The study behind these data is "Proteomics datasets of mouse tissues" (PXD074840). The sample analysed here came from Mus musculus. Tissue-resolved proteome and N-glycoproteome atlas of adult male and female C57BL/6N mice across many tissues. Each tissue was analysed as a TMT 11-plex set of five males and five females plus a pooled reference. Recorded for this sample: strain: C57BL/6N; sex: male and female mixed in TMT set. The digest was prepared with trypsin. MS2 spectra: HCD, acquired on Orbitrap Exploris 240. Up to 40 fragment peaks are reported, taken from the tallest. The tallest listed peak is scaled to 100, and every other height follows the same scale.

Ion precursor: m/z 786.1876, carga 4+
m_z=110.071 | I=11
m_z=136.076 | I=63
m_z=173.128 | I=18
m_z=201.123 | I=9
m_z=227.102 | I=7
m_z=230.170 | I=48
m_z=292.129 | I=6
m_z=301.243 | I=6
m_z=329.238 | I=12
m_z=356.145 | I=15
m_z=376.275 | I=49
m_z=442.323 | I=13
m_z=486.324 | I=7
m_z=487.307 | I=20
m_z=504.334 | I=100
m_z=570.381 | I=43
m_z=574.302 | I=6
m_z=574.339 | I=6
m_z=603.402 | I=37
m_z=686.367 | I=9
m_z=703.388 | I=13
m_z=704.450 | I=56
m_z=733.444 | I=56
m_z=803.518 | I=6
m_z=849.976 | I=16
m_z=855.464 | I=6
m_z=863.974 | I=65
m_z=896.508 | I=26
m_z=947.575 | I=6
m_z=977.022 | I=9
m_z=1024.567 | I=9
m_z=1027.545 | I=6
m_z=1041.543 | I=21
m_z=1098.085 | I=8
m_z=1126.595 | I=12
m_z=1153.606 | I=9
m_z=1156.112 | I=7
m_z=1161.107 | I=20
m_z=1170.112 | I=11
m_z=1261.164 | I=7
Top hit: [TMT6plex]-VLQYYQESEK[TMT6plex]PEELGSVTVQK[TMT6plex] (prob. 99%)
Modified residues: a TMT 6/10/11-plex tag on the N-terminus, a TMT 6/10/11-plex tag on K10 and a TMT 6/10/11-plex tag on K21; Elemental formula: C133[13C]12H232N29[15N]3O44; Explained intensity: 92%; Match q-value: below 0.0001; Source protein: Mitochondrial carrier homolog 2 (Mtch2, Q791V5); Species: Mus musculus; Observed mass: 3140.721 Da; Stretches of unproven order: S8-K10, P11-E12
Assignments:
376.275 y1 +K[TMT6plex]
504.334 y2 +Q
603.402 y3 +V
704.450 y4 +T
803.518 y5 +V
947.575 y7 +GS
329.238 b1 +[TMT6plex]-V
442.323 b2 +L
570.381 b3 +Q
733.444 b4 +Y
896.508 b5 +Y
1024.567 b6 +Q
1153.606 b7 +E
863.974 b10^2 +SEK[TMT6plex]
977.022 b12^2 +PE
1041.543 b13^2 +E
1098.085 b14^2 +L
1126.595 b15^2 +G
1170.112 b16^2 +S
486.324 y2-18
487.307 y2-17
855.464 b10-17^2
1161.107 b16-18^2
1261.164 b18-18^2
301.243 a1
173.128 int(VT-28)
201.123 int(VT)
227.102 int(PE)
292.129 int(QY)
356.145 int(PEE)
574.339 int(SEK[TMT6plex])
136.076 imm Y
230.170 cleaved tag